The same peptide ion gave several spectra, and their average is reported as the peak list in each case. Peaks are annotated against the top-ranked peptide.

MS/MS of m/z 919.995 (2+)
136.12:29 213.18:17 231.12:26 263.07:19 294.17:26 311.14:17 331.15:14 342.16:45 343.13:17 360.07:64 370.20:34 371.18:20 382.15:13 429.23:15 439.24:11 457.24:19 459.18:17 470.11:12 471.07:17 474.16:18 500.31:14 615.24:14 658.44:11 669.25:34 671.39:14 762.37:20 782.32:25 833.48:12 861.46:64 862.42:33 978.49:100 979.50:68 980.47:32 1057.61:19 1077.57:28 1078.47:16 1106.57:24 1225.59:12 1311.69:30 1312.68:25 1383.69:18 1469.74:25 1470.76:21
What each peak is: 294.17 [y2], 669.25 [y6], 782.32 [y7], 978.49 [y9], 1077.57 [y10], 1311.69 [y12], 1469.74 [y14], 370.20 [b4], 457.24 [b5], 615.24 [b7], 762.37 [b8], 861.46 [b9], 1057.61 [b11], 439.24 [b5-H2O], 342.16 [a4], 429.23 [a5], 500.31 [a6], 833.48 [a9], 862.42 [b9 iso1], 979.50 [y9 iso1], 1078.47 [y10 iso1], 1470.76 [y14 iso1]
Candidates:
1. KGAISASFVPVLC[+57.0215]GSAFK | 99%
Monoisotopic mass: 1837.9760 Da | Matched intensity: 61%

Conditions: Species of origin: Zea mays. The fragmentation method was HCD. Fragment tolerance: 0.5 m/z.